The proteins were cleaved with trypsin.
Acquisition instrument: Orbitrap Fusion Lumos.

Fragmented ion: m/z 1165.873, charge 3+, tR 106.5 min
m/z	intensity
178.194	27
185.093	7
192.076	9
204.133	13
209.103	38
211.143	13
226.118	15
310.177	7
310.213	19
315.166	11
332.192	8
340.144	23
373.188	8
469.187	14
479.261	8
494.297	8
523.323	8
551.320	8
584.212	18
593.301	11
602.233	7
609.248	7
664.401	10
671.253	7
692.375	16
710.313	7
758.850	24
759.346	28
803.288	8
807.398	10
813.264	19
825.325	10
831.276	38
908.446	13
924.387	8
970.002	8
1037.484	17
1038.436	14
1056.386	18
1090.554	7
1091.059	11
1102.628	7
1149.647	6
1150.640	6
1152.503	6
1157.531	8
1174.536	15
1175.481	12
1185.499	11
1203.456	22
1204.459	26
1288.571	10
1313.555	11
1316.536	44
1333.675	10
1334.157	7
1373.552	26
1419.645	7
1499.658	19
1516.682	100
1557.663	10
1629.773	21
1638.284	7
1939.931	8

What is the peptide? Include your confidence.
AHMEDSC(+57.02)PQFLGPSPLVIPMNHETDVNFQGK
Confidence in the match: firm
Next best: none close

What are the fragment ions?
204.13 (y2), 332.19 (y3), 479.26 (y4), 593.30 (y5), 692.38 (y6), 807.40 (y7), 908.45 (y8), 1037.48 (y9), 1174.54 (y10), 1288.57 (y11), 1419.65 (y12), 710.31 (y12²⁺), 1516.68 (y13), 758.85 (y13²⁺), 1629.77 (y14), 970.00 (y17²⁺), 1090.55 (y20²⁺), 209.10 (b2), 340.14 (b3), 469.19 (b4), 584.21 (b5), 671.25 (b6), 831.28 (b7), 1056.39 (b9), 1203.46 (b10), 602.23 (b10²⁺), 1316.54 (b11), 1373.55 (b12), 1557.66 (b14), 315.17 (y3-NH3), 1157.53 (y10-NH3), 1499.66 (y13-NH3), 813.26 (b7-H2O), 185.09 (PS internal), 211.14 (PL internal), 226.12 (PQ internal), 310.21 (PLV internal), 373.19 (PQF internal), 494.30 (PSPLV internal), 609.25 (PMNHE internal), 759.35 (y13²⁺ 13C), 1091.06 (y20²⁺ 13C), 1204.46 (b10 13C)

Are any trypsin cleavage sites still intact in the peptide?
The peptide contains none.

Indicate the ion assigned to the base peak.
You are looking at y13 at m/z 1516.682, which corresponds to the last 13 residues (PMNHETDVNFQGK), charge 1+.